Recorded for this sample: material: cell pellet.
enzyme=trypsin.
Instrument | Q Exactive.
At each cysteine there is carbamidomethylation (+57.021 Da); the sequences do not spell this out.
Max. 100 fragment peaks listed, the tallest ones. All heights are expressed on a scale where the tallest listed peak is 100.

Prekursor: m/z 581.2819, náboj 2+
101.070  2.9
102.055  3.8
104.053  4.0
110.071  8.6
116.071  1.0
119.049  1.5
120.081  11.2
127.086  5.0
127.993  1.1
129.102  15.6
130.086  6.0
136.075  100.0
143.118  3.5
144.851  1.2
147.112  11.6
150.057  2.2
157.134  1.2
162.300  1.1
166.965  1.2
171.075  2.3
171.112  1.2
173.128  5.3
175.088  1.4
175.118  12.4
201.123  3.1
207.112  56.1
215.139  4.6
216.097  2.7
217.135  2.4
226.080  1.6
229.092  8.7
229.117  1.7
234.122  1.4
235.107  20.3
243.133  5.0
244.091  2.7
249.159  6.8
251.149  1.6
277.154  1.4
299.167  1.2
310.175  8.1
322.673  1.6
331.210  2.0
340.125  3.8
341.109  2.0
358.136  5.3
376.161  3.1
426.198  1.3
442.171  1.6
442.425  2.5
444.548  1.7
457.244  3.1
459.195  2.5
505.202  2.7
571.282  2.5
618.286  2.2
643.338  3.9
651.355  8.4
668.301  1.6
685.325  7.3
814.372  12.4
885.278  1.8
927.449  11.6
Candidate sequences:
  AYIENNFYK (0.99)
PTMs: none | Molecular formula: C55H76N12O16 | Precursor mass error: -0.8 ppm | Share of listed intensity explained: 76% | Bonds covered: 7 of 8 | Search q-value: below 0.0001 | Protein: Methyl-accepting transducer domain-containing protein (HMPREF9195_01972, A0AA87NPC6) | Residues: 32-40 | Order taken from the database: A1-Y2
What each peak is: 102.055 imm E, 120.081 imm F, 129.102 y1-H2O, 130.086 y1-NH3, 136.075 imm Y, 147.112 y1, 207.112 a2, 215.139 int. IE-CO, 216.097 int. EN-CO, 226.080 int. EN-H2O, 229.092 int. NN, 235.107 b2, 243.133 int. IE, 244.091 int. EN, 249.159 int. YI-CO, 277.154 int. YI, 310.175 y2, 340.125 int. ENN-H2O, 358.136 int. ENN, 376.161 int. NNF, 457.244 y3, 505.202 int. ENNF, 571.282 y4, 668.301 y5-NH3, 685.325 y5, 814.372 y6, 927.449 y7